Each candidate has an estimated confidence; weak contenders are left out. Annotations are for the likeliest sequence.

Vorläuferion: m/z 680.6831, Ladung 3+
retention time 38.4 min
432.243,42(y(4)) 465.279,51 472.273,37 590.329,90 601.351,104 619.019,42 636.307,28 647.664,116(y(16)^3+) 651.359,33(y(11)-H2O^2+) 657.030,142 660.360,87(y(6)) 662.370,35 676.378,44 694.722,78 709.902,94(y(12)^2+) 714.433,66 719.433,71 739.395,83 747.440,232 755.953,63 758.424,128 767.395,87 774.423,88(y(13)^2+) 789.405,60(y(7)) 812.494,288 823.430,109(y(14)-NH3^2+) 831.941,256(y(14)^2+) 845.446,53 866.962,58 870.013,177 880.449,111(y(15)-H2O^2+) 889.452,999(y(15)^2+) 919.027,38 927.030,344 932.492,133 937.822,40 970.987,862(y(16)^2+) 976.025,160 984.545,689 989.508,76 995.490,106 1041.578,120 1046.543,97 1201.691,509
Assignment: VYDDEVRKFVES[Formyl]LGVEK (confidence 0.85)
Theoretical neutral mass: 2039.0211 Da
Matched intensity: 40%
Bond coverage: 8 of 16
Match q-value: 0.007
Observed mass: 2039.027 Da

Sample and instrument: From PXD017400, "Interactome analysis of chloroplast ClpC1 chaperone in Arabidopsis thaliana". Species: Arabidopsis thaliana. Conditions of this sample: material: rosette leaf, StrepTactin affinity eluate. The proteins underwent trypsin digestion. Instrument used: Q Exactive.